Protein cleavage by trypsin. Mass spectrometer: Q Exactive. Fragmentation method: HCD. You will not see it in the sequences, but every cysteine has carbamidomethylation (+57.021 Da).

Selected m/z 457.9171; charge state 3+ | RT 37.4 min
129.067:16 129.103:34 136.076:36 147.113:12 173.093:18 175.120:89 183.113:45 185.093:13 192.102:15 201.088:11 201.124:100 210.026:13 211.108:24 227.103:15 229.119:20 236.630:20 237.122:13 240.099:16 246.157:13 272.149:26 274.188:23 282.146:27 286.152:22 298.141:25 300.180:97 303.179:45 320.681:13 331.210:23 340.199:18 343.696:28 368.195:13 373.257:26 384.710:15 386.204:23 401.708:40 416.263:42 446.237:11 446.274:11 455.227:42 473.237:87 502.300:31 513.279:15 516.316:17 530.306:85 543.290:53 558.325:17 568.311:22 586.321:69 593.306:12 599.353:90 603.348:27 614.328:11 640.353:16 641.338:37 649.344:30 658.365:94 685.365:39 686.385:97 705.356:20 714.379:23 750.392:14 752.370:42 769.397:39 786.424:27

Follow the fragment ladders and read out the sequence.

Precursor (3+) at m/z 457.9171: neutral mass 1370.729 Da.

Starting from water plus a proton (19.018), the y series reads from the C-terminus:
y1 175.120: +156.102 = R
y2 303.179: +128.059 = Q
y3 416.263: +113.084 = L/I
y4 530.306: +114.043 = N
y5 658.365: +128.059 = Q
y6 786.424: +128.059 = Q
Spacing between the final y ion and MH+: 585.31 = a gap (residues unknown)

Take a proton (1.007) as the start and read the b series from the N-terminus:
b? 386.204: +385.197 = a gap (residues unknown)
b? 473.237: +87.033 = S
b? 586.321: +113.084 = L/I
b? 714.379: +128.058 = Q

What the steps support is {385.197}SLQQNLQR; they leave the rest open. Read L as L or I.

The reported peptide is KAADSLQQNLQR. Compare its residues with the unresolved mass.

Gap 385.197 -> KAAD (385.196)
Peptide mass: 1370.727 Da (calculated).

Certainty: 99%
Matched peaks:
- 175.120: y1
- 183.113: b2-NH3
- 185.093: b4-NH3^2+
- 201.124: internal SL
- 237.122: b5^2+
- 286.152: y2-NH3
- 303.179: y2
- 368.195: b4-H2O
- 386.204: b4
- 416.263: y3
- 455.227: b5-H2O
- 473.237: b5
- 513.279: y4-NH3
- 530.306: y4
- 558.325: a6
- 568.311: b6-H2O
- 586.321: b6
- 641.338: y5-NH3
- 658.365: y5
- 686.385: a7
- 714.379: b7
- 769.397: y6-NH3
- 786.424: y6